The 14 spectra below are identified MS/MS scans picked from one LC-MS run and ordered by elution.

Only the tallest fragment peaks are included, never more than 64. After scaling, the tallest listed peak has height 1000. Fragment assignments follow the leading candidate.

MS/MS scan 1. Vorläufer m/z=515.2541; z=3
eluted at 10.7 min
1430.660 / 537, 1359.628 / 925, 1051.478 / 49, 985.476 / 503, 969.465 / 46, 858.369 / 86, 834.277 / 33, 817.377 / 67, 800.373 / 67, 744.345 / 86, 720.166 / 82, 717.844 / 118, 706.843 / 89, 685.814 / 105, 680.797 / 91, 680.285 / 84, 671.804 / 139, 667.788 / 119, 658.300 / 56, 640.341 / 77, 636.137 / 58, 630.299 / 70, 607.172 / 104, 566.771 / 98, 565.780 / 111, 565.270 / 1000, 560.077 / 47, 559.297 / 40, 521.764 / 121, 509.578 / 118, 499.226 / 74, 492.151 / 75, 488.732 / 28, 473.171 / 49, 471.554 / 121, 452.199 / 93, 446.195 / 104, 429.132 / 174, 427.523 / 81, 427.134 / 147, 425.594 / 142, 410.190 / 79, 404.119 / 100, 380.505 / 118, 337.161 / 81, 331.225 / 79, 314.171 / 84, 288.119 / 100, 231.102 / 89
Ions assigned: p-17(3+) at 509.578, y(11)(2+) at 521.764, y(12)(2+) at 565.270, y(14)-17(2+) at 671.804, y(15)-18(2+) at 706.843, y(8)-17 at 800.373, y(8) at 817.377, y(10) at 985.476, y(14) at 1359.628, y(15) at 1430.660
Rank 1: LATESGPAGEGGGRER
Match probability: 0.90
Modifications: none
Share of listed intensity explained: 51%
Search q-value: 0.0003
Neutral mass: 1542.740 Da
Order not fixed by the main ion series: T3-E4, P7-A8, G9-R16

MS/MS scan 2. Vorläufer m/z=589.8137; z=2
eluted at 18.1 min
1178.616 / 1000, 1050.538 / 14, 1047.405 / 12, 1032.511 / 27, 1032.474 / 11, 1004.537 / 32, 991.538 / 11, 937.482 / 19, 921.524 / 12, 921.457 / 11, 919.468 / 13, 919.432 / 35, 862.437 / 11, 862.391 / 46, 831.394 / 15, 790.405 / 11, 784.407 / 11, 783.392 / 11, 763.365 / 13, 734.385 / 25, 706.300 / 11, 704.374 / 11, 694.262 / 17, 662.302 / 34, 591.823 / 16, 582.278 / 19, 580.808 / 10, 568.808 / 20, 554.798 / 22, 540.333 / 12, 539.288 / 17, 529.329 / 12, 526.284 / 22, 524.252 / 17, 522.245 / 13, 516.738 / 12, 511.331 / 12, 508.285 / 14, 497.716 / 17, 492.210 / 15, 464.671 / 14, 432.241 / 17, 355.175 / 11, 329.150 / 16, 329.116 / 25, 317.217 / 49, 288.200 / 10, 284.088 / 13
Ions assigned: y(3) at 317.217, b(4) at 329.150, y(4) at 432.241, p-18(2+) at 580.808, y(6)-17 at 734.385, b(8) at 862.391, b(9) at 919.432, y(8) at 921.524, b(10) at 1032.511, y(9) at 1050.538, p at 1178.616
Rank 1: AGEAVRYDGLK
Match probability: 0.90
Modifications: none
Share of listed intensity explained: 69%
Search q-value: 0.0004
Neutral mass: 1177.613 Da
Order not fixed by the main ion series: A1-G2, V5-Y7

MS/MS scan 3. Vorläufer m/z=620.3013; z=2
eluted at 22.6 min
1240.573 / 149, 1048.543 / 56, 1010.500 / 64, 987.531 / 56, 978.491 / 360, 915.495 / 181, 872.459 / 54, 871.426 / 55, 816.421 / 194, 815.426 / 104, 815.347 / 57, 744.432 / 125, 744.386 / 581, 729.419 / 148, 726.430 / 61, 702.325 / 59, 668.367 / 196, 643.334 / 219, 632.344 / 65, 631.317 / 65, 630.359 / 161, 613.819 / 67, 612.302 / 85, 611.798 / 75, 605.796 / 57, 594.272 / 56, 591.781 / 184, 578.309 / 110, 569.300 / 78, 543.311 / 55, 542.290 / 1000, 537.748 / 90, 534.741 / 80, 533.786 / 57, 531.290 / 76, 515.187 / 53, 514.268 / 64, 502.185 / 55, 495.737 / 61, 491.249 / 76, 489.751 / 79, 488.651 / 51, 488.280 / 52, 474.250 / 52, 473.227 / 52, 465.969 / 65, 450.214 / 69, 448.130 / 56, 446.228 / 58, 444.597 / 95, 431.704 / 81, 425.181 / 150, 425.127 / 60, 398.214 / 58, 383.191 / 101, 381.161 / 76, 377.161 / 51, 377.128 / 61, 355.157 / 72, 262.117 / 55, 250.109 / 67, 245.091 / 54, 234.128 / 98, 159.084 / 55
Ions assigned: a(2) at 234.128, b(2)-17 at 245.091, b(2) at 262.117, internal PEGV at 383.191, b(3) at 425.181, y(9)(2+) at 489.751, p-17(2+) at 611.798, p-17(2+) M+1 at 612.302, y(6) at 643.334, y(7) at 744.386, y(8) at 815.426, y(9) at 978.491
Rank 1: FNYATNPEGVK
Match probability: 0.90
Modifications: none
Share of listed intensity explained: 28%
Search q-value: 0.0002
Neutral mass: 1238.588 Da
Order not fixed by the main ion series: F1-N2, N6-K11

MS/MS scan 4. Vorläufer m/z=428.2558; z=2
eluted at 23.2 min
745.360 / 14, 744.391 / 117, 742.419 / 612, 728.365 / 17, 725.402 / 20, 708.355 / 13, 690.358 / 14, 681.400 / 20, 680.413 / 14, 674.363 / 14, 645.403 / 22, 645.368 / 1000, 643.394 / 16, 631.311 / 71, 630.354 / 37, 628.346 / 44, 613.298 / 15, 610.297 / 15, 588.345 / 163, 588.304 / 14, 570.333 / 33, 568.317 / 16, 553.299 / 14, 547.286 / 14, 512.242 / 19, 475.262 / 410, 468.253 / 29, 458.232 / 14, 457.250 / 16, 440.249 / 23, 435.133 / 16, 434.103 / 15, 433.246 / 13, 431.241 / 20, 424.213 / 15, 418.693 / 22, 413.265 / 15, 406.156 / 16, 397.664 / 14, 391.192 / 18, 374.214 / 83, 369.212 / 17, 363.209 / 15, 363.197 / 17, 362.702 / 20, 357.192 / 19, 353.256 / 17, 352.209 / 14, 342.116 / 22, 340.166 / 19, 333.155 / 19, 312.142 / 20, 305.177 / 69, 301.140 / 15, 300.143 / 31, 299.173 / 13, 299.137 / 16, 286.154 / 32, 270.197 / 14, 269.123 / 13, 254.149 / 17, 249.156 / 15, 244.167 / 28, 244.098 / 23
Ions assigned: y(2)-17 at 286.154, y(7)-17(2+) at 363.197, internal PGLT at 369.212, y(3) at 374.214, internal PGLTA at 440.249, y(4)-18 at 457.250, y(4)-17 at 458.232, y(4) at 475.262, y(5)-18 at 570.333, y(5) at 588.345, y(6)-17 at 628.346, y(6) at 645.368, y(7) at 742.419
Rank 1: LPGLTAQR
Match probability: 0.99
Modifications: none
Share of listed intensity explained: 69%
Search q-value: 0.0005
Neutral mass: 854.497 Da
Order not fixed by the main ion series: A6-R8

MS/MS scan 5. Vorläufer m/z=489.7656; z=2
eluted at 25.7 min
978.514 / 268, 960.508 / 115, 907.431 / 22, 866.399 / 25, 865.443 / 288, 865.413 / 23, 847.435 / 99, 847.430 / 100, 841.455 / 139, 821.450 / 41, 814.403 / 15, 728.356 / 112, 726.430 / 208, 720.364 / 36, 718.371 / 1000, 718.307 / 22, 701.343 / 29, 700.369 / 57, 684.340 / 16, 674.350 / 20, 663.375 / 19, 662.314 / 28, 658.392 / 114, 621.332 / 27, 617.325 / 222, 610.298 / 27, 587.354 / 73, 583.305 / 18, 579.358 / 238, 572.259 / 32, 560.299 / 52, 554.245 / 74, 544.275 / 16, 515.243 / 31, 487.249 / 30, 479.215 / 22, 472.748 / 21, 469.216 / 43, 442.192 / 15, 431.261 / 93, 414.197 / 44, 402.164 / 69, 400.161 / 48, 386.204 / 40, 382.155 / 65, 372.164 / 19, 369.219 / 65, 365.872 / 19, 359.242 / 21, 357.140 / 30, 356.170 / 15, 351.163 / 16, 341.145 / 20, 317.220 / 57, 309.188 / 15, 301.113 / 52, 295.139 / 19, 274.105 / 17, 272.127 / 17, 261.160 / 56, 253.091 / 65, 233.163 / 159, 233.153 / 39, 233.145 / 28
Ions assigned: a(2) at 233.163, b(2) at 261.160, internal GEN at 301.113, y(3) at 317.220, internal TGEN at 402.164, internal GENL at 414.197, y(4) at 431.261, y(5) at 560.299, y(6) at 617.325, b(6) at 662.314, y(7)-18 at 700.369, y(7)-17 at 701.343, y(7) at 718.371, b(8)-18 at 814.403, y(8)-18 at 847.430, y(8) at 865.443
Rank 1: LFTGENLGK
Match probability: 0.99
Modifications: none
Share of listed intensity explained: 48%
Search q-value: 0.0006
Neutral mass: 977.517 Da
Order not fixed by the main ion series: L7-K9
Probable second peptide in the scan: HDFPLPPR, charge 2, m/z 489.76; its peaks: b(2) at 253.091, b(3) at 400.161, y(5) at 579.358, b(5) at 610.298, y(6) at 726.430, y(7) at 841.455

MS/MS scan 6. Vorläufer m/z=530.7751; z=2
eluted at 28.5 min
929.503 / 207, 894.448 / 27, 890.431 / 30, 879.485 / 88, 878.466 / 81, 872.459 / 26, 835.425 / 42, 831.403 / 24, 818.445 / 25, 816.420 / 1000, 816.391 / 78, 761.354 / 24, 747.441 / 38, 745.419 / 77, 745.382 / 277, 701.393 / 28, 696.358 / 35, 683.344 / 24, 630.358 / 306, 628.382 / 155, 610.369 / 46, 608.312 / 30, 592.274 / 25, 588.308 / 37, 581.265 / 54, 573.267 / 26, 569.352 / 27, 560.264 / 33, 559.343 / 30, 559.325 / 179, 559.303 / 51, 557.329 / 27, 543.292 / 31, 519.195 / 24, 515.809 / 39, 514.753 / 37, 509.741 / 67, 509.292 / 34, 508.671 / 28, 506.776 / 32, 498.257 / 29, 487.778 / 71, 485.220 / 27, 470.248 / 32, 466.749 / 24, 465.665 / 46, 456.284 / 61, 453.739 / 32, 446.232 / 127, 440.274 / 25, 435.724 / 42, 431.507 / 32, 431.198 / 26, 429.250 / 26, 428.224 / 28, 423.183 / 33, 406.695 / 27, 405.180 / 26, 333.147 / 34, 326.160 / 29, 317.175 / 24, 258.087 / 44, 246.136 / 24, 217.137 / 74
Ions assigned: a(2) at 217.137, y(4)-18 at 428.224, b(4) at 431.198, y(4) at 446.232, y(5) at 559.325, y(6) at 630.358, y(7) at 745.382, y(8) at 816.420, y(9) at 929.503
Rank 1: MLADAIAAER
Match probability: 0.99
Modifications: none
Share of listed intensity explained: 51%
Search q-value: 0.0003
Neutral mass: 1059.536 Da
Order not fixed by the main ion series: A7-R10

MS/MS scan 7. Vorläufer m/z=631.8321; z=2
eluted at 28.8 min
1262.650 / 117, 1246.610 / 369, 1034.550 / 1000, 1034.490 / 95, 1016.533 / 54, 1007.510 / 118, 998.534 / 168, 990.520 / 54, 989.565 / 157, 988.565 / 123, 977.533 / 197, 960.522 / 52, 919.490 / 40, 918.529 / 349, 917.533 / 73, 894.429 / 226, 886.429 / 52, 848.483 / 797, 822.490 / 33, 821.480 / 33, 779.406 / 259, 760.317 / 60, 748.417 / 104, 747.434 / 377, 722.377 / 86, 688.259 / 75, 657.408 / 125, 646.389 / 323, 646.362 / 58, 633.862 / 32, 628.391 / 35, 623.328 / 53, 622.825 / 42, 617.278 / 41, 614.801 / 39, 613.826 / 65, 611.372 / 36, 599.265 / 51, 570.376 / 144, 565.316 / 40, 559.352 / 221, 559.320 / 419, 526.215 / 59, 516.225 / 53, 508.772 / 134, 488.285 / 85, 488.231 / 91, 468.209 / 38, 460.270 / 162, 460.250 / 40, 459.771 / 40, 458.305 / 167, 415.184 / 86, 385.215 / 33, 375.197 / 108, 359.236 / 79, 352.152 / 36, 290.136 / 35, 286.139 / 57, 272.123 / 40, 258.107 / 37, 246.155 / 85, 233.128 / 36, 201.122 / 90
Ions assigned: a(2) at 201.122, y(2) at 246.155, internal TTS-18 at 272.123, b(3) at 286.139, internal TTS at 290.136, y(3) at 359.236, b(4) at 415.184, y(4) at 458.305, a(5) at 488.231, y(10)-18(2+) at 508.772, b(5) at 516.225, y(5) at 559.352, y(11)-18(2+) at 565.316, b(6)-18 at 599.265, b(6) at 617.278, p-18(2+) at 622.825, p-17(2+) at 623.328, y(6) at 646.389, y(7) at 747.434, y(8) at 848.483, b(9)-18 at 886.429, y(9) at 977.533, y(10)-18 at 1016.533, y(10) at 1034.550, p at 1262.650
Rank 1: DIGETTSTVLAR
Match probability: 0.99
Modifications: none
Share of listed intensity explained: 51%
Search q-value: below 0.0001
Neutral mass: 1261.650 Da
Order not fixed by the main ion series: D1-I2, A11-R12

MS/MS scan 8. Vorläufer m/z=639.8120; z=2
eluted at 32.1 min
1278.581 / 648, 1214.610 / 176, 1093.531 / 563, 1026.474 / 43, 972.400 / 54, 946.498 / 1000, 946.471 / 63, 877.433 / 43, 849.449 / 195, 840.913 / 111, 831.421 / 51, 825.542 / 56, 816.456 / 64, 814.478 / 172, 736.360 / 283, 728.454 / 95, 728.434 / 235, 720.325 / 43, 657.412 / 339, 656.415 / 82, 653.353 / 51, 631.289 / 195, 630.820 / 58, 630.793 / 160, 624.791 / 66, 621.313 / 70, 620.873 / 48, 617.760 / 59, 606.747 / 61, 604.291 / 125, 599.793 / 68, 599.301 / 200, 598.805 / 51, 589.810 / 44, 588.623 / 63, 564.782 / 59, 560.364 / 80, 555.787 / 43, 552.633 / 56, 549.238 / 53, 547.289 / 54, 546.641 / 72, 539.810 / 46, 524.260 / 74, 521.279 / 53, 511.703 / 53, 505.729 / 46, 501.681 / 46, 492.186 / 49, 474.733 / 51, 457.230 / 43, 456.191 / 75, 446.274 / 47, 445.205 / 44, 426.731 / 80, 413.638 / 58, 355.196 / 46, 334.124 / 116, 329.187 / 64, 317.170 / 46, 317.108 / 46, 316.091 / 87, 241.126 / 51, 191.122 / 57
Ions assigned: b(3)-17 at 316.091, y(10)(2+) at 604.291, p-17(2+) at 631.289, y(6) at 736.360, y(7) at 849.449, y(8) at 946.498, y(9) at 1093.531
Rank 1: ANM(ox)PIDFAVER
Match probability: 0.99
Modifications: oxidation on M3
Share of listed intensity explained: 33%
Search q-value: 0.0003
Neutral mass: 1277.609 Da
Order not fixed by the main ion series: D6-R11

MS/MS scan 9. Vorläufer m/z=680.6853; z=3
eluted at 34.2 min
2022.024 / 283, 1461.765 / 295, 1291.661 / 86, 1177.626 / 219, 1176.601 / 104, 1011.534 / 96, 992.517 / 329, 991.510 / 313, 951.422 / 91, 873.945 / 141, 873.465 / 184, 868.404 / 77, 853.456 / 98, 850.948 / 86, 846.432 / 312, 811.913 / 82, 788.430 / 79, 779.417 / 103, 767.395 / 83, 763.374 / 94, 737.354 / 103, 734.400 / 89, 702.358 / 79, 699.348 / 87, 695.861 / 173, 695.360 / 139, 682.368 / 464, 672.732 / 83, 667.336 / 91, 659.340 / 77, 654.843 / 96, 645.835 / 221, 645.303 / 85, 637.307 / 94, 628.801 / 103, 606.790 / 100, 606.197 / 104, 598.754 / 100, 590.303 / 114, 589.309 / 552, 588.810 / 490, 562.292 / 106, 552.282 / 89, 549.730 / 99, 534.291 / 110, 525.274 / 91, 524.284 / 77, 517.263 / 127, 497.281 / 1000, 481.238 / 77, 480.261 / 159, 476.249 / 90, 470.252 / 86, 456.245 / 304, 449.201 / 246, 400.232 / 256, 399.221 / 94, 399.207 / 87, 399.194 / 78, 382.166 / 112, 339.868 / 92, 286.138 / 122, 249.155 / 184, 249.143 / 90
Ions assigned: y(5)(2+) at 249.143, a(2) at 249.155, internal LGD at 286.138, y(4) at 400.232, b(4) at 449.201, y(5)-17 at 480.261, y(5) at 497.281, a(5) at 534.291, b(5) at 562.292, y(13)-18(2+) at 588.810, y(13)-17(2+) at 589.309, y(14)-18(2+) at 645.835, y(14)(2+) at 654.843, y(7) at 682.368, y(15)-18(2+) at 695.360, y(15)-17(2+) at 695.861, b(8) at 846.432, y(19)-18(2+) at 873.465, y(19)-17(2+) at 873.945, y(11)-18 at 992.517, y(13)-18 at 1176.601, y(14)-17 at 1291.661, y(16)-17 at 1461.765
Rank 1: YLGDLAVNPSGTGLGQPGAPR
Match probability: 0.90
Modifications: none
Share of listed intensity explained: 56%
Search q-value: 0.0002
Neutral mass: 2039.034 Da
Order not fixed by the main ion series: Y1-D4, A6-V7, P9-L14, G15-Q16, G18-R21

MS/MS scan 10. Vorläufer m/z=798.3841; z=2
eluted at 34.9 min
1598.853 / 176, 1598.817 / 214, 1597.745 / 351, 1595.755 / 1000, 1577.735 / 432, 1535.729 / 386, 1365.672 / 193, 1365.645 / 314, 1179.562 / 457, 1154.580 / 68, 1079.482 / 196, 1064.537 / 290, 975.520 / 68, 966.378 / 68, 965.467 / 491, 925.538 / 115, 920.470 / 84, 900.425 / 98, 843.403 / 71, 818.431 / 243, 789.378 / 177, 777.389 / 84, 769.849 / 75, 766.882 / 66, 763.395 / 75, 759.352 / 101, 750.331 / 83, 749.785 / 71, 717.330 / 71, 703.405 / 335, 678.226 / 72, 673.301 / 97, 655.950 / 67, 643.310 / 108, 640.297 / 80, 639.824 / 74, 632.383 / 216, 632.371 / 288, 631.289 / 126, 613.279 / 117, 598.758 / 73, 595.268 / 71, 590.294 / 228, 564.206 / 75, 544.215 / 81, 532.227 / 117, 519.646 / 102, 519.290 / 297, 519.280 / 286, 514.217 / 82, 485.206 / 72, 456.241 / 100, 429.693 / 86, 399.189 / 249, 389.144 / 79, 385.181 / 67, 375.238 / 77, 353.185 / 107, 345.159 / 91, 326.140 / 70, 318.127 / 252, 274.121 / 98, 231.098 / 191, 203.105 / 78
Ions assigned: a(2) at 203.105, b(2) at 231.098, b(3) at 318.127, y(3) at 375.238, b(4)-18 at 399.189, b(5)-18 at 514.217, y(5) at 519.290, b(5) at 532.227, y(11)(2+) at 590.294, b(6)-18 at 613.279, b(6) at 631.289, y(6) at 632.371, y(12)(2+) at 639.824, y(7) at 703.405, p-18(2+) at 789.378, y(8) at 818.431, y(9) at 965.467, y(10) at 1064.537, y(11) at 1179.562, y(13) at 1365.672, p at 1595.755
Rank 1: TESVDVM(ox)DALGSSIR
Match probability: 0.99
Modifications: oxidation on M7
Share of listed intensity explained: 50%
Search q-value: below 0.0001
Neutral mass: 1594.754 Da
Order not fixed by the main ion series: T1-E2, G11-S12, S13-R15

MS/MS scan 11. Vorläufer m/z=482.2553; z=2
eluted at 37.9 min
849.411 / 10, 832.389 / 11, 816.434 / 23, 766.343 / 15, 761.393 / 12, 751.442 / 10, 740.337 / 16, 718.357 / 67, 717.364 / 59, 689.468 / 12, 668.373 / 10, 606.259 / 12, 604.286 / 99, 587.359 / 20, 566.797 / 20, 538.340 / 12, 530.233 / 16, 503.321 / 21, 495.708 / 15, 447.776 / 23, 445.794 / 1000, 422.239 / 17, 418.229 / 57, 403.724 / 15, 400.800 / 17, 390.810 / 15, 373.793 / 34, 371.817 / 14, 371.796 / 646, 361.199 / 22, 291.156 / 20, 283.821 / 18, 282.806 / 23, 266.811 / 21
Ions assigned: y(2) at 361.199, y(4)-17 at 530.233, y(5) at 604.286, y(6) at 717.364, y(7) at 816.434
Rank 1: FVLGEGWR
Match probability: 0.90
Modifications: none
Share of listed intensity explained: 9%
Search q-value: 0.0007
Neutral mass: 962.496 Da
Order not fixed by the main ion series: G4-G6, W7-R8

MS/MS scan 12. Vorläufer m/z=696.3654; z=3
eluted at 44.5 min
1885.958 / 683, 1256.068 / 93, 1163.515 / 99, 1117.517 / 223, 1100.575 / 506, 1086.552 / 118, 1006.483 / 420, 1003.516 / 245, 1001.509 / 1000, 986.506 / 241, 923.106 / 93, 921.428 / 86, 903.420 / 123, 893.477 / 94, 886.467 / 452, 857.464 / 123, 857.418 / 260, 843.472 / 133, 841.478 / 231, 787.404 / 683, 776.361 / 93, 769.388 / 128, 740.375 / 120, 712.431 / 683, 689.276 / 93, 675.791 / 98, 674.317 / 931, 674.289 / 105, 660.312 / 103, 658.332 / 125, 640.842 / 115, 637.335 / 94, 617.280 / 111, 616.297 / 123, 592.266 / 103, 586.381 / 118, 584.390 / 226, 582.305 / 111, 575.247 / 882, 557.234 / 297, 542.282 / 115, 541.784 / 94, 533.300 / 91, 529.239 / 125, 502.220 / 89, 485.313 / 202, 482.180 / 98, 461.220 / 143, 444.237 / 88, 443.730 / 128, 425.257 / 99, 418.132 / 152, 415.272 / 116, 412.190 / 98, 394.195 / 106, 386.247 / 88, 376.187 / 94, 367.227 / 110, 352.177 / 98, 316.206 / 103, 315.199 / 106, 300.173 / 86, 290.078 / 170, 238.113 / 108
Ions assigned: y(3) at 315.199, y(5) at 485.313, y(11)-18(2+) at 541.784, y(11)-17(2+) at 542.282, internal PAGAYD at 575.247, y(8) at 712.431, y(15)-17(2+) at 787.404, y(9) at 841.478, y(18)-18(2+) at 886.467, y(10) at 1001.509, y(11) at 1100.575
Rank 1: TVPAGAYDVIVC(cam)EGAVAVAPK
Match probability: 0.90
Modifications: carbamidomethylation on C12
Share of listed intensity explained: 37%
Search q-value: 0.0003
Neutral mass: 2086.074 Da
Order not fixed by the main ion series: T1-I10, G14-V16, A17-V18, A19-K21

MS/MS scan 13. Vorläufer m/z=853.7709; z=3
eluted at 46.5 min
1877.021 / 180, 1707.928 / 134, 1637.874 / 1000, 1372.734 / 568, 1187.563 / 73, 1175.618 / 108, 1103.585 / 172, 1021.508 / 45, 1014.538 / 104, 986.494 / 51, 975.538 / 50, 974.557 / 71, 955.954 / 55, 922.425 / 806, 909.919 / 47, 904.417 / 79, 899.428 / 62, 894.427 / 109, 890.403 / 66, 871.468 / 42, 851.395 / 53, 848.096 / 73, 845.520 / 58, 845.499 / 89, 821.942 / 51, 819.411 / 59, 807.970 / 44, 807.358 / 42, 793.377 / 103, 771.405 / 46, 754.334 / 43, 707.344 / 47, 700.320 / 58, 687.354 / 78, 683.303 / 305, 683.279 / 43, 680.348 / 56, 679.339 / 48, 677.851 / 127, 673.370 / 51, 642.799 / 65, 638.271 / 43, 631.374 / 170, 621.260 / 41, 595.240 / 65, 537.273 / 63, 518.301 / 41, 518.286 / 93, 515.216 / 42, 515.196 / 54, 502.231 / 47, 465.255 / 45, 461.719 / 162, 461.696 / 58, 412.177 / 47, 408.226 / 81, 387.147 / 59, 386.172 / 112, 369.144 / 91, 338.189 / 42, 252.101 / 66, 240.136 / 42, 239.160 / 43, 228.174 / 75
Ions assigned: internal APA at 240.136, b(4)-17 at 369.144, b(4) at 386.172, internal PAPAA at 408.226, b(5) at 515.216, y(4) at 518.286, b(6)-17 at 595.240, y(5) at 631.374, b(7) at 683.303, y(7) at 845.499, p-17(3+) at 848.096, b(9) at 851.395, a(10) at 894.427, b(10)-18 at 904.417, b(10) at 922.425, y(8) at 974.557, y(20)-17(2+) at 1014.538, y(9) at 1103.585, b(13) at 1187.563, y(12) at 1372.734, y(15) at 1637.874, y(18) at 1877.021
Rank 1: QDAAEPAPAAPPAPTAEETLLTEIR
Match probability: 0.90
Modifications: none
Share of listed intensity explained: 63%
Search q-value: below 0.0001
Neutral mass: 2558.291 Da
Order not fixed by the main ion series: Q1-A4, P6-A7, P8-A9, P11-A13, P14-A16, T19-L20, T22-R25

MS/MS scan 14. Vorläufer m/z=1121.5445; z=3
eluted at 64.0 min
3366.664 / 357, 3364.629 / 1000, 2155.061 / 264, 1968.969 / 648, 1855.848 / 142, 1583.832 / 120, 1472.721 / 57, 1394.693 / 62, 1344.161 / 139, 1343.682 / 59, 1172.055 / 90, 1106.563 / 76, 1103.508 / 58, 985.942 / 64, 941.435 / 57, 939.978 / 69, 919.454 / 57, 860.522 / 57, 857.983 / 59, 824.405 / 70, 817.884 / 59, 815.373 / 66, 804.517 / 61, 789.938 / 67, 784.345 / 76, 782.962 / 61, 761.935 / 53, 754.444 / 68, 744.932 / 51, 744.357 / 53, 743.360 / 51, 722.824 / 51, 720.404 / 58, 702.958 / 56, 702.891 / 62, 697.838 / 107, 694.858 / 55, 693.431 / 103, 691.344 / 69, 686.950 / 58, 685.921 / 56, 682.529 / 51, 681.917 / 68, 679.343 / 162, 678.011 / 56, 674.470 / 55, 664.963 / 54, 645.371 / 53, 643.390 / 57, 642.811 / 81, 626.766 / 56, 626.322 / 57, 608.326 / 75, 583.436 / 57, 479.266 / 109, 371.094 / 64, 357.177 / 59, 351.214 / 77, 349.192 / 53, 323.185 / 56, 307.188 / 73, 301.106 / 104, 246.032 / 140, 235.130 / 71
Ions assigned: internal EIN at 357.177, b(4) at 479.266, b(5)-18 at 608.326, b(5) at 626.322, y(6) at 679.343, y(12)(2+) at 697.838, b(12)(2+) at 743.360, b(15)-18(2+) at 919.454, b(19)(2+) at 1172.055, y(12) at 1394.693, b(16) at 1968.969, b(17) at 2155.061
Rank 1: EHLVFPEINYDQIEQIWGMDIIVC(cam)TTAK
Match probability: 0.90
Modifications: carbamidomethylation on C24
Share of listed intensity explained: 27%
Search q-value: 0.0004
Neutral mass: 3361.612 Da
Order not fixed by the main ion series: E1-V4, P6-Q12, I13-I16, G18-M19, D20-I22, V23-K28

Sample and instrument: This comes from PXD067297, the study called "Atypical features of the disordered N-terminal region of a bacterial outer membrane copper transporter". The sample material stems from Caulobacter vibrioides NA1000. Experimental condition: strain: NA1000; medium: PYE. The enzyme used for digestion was trypsin. The instrument in this experiment was timsTOF Pro.